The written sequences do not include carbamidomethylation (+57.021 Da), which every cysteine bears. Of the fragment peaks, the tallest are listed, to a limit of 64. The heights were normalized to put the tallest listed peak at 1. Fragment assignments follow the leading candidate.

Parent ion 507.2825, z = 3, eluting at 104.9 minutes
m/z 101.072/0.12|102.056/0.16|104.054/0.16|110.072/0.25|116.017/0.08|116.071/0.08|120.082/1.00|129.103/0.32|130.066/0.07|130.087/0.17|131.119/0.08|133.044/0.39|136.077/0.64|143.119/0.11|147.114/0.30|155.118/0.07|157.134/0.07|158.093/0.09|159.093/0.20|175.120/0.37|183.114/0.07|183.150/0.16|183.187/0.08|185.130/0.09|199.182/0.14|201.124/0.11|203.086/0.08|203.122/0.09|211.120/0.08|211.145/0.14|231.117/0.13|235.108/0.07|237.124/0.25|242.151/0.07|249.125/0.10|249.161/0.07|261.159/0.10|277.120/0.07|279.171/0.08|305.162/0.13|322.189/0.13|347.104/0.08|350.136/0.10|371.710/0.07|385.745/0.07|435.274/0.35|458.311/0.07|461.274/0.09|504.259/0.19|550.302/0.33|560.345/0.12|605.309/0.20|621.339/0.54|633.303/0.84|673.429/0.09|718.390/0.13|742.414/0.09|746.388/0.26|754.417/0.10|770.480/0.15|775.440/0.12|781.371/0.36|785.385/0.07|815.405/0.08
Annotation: y1 = 147.114, y4 = 461.274, y5 = 560.345, y6 = 673.429, y7 = 770.480, y7++ = 385.745, y8++ = 435.274, b2 = 203.086, y1-H2O = 129.103, y1-NH3 = 130.087, immonium M = 104.054, immonium Y = 136.077
Peptide matches:
#1 MAVDYAVPLVTNVK (confidence 99%)
Molecular formula: C69H114N16O20S
Precursor error: +9.2 ppm
Share of listed intensity explained: 22%
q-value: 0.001
Organism: Candida albicans
Neutral mass: 1518.826 Da

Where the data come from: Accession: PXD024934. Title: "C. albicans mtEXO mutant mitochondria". Sample origin: Candida albicans. Conditions of this sample: material: isolated mitochondria; extract: FASP trypsin digest. Cleaved with trypsin. Precursors were fragmented using HCD; instrument: LTQ Orbitrap Elite.